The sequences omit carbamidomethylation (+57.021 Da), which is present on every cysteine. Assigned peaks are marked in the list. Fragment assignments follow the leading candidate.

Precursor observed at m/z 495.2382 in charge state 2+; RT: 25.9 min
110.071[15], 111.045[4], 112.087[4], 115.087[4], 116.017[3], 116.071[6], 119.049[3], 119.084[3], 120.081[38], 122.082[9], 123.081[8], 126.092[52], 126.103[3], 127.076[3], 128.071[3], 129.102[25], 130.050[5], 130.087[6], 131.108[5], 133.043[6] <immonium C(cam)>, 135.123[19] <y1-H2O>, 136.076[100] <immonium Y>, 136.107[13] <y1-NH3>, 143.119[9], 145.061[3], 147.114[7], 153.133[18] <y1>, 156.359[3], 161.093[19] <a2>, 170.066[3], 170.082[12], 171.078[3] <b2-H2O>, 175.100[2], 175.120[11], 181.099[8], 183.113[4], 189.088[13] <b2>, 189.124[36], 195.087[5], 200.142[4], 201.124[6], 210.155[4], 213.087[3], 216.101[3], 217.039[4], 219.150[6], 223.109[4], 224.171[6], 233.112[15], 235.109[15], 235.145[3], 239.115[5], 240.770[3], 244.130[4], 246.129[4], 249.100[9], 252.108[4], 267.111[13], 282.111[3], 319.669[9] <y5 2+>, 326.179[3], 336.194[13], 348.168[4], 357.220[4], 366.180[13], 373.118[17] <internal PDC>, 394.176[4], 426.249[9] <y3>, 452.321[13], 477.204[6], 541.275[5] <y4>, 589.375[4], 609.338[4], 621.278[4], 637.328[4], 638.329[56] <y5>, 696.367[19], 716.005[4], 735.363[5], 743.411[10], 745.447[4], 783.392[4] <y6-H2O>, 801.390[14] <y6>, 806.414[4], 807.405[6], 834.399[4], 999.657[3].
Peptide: TSYPDCIK(+6.02) (almost certain, 99%)
Mods: a heavy SILAC label on K8
Chemical formula: C36[13C]6H66N10O15S
Calculated mass: 988.4631 Da
Bond coverage: 5 of 7
Neutral mass: 988.462 Da
Residues whose order the peaks leave open: T1-S2, C6-I7

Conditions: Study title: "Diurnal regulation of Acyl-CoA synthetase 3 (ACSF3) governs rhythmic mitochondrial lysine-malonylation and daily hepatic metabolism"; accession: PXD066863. The sample derives from Mus musculus. Recorded for this sample: material: liver; genotype: Acsf3 knockdown (sh-Acsf3); time: 21 hour; extract: anti-malonyl-lysine antibody enrichment; spike-in: heavy SILAC liver reference mix. Proteolytic enzyme: trypsin. Fragmentation: HCD; instrument: Orbitrap Exploris 480.